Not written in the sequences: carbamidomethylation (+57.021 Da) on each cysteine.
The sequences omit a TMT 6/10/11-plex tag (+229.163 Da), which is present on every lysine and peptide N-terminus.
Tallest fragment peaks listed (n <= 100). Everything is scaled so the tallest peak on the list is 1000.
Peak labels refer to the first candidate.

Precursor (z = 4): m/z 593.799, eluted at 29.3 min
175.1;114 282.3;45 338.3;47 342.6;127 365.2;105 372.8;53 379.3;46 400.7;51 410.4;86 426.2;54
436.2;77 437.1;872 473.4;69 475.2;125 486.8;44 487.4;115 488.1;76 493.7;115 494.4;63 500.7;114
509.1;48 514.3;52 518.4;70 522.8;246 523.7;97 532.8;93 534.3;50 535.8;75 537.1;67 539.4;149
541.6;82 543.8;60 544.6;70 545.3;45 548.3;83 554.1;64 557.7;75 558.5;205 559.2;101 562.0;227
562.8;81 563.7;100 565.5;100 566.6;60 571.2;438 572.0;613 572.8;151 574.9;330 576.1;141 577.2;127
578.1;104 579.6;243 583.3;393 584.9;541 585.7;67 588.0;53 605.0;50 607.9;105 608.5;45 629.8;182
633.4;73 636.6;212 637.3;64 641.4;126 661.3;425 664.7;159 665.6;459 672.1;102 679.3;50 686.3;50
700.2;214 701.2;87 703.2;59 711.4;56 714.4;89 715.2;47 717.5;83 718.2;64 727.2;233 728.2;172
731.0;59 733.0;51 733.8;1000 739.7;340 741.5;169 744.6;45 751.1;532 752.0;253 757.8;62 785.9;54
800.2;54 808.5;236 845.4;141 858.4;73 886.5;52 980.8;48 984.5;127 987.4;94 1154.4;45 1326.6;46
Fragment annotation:
175.1 → y1
475.2 → y4
661.3 → y6
579.6 → y11^2
629.8 → y12^2
700.2 → y14^2
751.1 → y15^2
808.5 → y16^2
886.5 → y18^2
379.3 → b6^2
437.1 → b7^2
487.4 → b8^2
558.5 → b10^2
607.9 → b11^2
636.6 → b12^2
714.4 → b14^2
545.3 → y5-NH3
426.2 → b2-NH3
583.3 → b4-H2O
641.4 → b5-NH3
522.8 → b9^2 or y9^2
664.7 → y13^2 or b13^2
Candidates:
1. RGTGGVDTAAVGGVFDVSNADR, carrying a sodium ion in place of a proton (+21.982 Da) at an undetermined site (strong, 90%)
Protein: Creatine kinase B-type (CKB, P12277)
Protein positions: 320-341
Precursor neutral mass: 2371.167 Da

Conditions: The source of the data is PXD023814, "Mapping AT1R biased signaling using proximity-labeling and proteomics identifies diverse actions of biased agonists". Sample organism: Homo sapiens. The sample: material: cells (streptavidin-enriched proximity-labeled proteins); genotype: doxycycline-inducible AT1R-APEX overexpression; extract: biotin-streptavidin enrichment; method: TMT multiplexed labeling, Orbitrap. Digestion: trypsin. Fragmentation: CID. The fragment scans are low resolution (about ±0.5 m/z).